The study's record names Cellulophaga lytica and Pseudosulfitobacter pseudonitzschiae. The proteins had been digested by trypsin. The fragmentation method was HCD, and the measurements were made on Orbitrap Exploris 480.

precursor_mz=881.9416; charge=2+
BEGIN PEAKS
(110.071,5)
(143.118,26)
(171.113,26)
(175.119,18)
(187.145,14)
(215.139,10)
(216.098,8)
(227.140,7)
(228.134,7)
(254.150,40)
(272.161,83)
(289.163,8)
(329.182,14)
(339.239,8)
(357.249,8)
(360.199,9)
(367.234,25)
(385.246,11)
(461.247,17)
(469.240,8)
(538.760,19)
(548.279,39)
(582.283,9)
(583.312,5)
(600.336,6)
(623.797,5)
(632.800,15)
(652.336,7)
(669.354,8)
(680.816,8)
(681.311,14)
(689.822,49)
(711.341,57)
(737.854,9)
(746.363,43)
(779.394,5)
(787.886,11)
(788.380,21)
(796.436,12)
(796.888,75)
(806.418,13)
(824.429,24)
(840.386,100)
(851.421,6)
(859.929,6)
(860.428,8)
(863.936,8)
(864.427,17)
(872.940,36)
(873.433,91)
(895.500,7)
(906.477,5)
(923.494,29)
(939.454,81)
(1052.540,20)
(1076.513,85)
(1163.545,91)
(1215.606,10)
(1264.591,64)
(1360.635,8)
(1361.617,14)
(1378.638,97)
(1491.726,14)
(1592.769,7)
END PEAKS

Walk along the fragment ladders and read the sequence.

The precursor appears at m/z 881.9416 with charge 2+; its neutral mass is 1761.869 Da.

y series read C-terminus first; origin at water plus a proton (19.018):
y1 175.119: +156.101 = R
y2 289.163: +114.044 = N
y3 360.199: +71.036 = A
y4 461.247: +101.048 = T
y5 548.279: +87.032 = S
y6 711.341: +163.062 = Y
y7 840.386: +129.045 = E
y8 939.454: +99.068 = V
y9 1076.513: +137.059 = H
y10 1163.545: +87.032 = S
y11 1264.591: +101.046 = T
y12 1378.638: +114.047 = N
y13 1491.726: +113.088 = L/I
y14 1592.769: +101.043 = T
Taking the last y ion from MH+ leaves 170.11 = possibly A + V, or G + L/I

Reading from the N-terminal end, the b series starts at a proton (1.007):
b2 171.113: +170.106 = possibly A + V, or G + L/I
b3 272.161: +101.048 = T
b4 385.246: +113.085 = L/I
b6 600.336: +215.090 = possibly N + T, or Q + S
b8 824.429: +224.093 = possibly H + S
b9 923.494: +99.065 = V
b10 1052.540: +129.046 = E
b11 1215.606: +163.066 = Y

From these steps alone: [gap 170.106]TLNTSHVEYSTANR. Read L as L or I.

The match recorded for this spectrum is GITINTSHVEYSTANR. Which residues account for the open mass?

170.106 Da is GI, whose residues add up to 170.106.
Peptide mass: 1761.865 Da (calculated).

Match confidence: confident
Assigned peaks: imm(H) (110.071); a2+ (143.118); b2+ (171.113); y1+ (175.119); internal IT-CO (187.145); internal IT (215.139); internal NT (216.098); internal IN (228.134); b3-H2O+ (254.150); b3+ (272.161); y2+ (289.163); internal TIN (329.182); a4+ (357.249); y3+ (360.199); b4-H2O+ (367.234); b4+ (385.246); y4+ (461.247); y9++ (538.760); y5+ (548.279); b6-NH3+ (583.312); b6+ (600.336); y11-H2O++ (623.797); y11++ (632.800); b7-H2O+ (669.354); y12-H2O++ (680.816); y12-NH3++ (681.311); y12++ (689.822); y6+ (711.341); y13++ (746.363); y14-H2O++ (787.886); y14-NH3++ (788.380); a8+ (796.436); y14++ (796.888); b8-H2O+ (806.418); b8+ (824.429); y7+ (840.386); parent-H2O++ (872.940); parent-NH3++ (873.433); a9+ (895.500); b9-NH3+ (906.477); b9+ (923.494); y8+ (939.454); b10+ (1052.540); y9+ (1076.513); y10+ (1163.545); b11+ (1215.606); y11+ (1264.591); y12-H2O+ (1360.635); y12-NH3+ (1361.617); y12+ (1378.638); y13+ (1491.726); y14+ (1592.769)